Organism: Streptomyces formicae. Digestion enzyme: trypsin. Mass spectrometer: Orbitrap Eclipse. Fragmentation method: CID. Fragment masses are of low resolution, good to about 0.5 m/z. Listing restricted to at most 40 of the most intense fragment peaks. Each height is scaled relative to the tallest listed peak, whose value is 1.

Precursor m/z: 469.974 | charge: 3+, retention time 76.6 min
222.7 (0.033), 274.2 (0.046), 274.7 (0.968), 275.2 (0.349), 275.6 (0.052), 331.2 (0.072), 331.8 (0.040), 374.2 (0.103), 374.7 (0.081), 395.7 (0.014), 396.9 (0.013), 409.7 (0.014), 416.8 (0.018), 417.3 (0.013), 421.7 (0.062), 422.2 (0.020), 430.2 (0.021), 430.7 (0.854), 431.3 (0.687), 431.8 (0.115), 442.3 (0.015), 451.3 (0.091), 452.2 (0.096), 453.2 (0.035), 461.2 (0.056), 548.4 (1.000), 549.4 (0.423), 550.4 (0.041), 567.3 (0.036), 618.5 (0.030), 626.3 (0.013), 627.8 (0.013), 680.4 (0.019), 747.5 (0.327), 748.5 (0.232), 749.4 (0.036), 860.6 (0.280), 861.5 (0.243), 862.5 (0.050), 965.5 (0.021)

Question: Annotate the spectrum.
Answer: y2++ at 274.7; y3++ at 331.2; b4++ at 374.2; b5-H2O++ at 421.7; b5++ at 430.7; y1 at 451.3; y5++ at 452.2; y2 at 548.4; y2 iso1 at 549.4; b3 at 618.5; b4 at 747.5; b5 at 860.6

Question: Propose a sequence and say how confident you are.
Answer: [+304.2071]-VTIEIPK[+304.2071] (99%)

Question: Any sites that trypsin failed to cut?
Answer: There are none.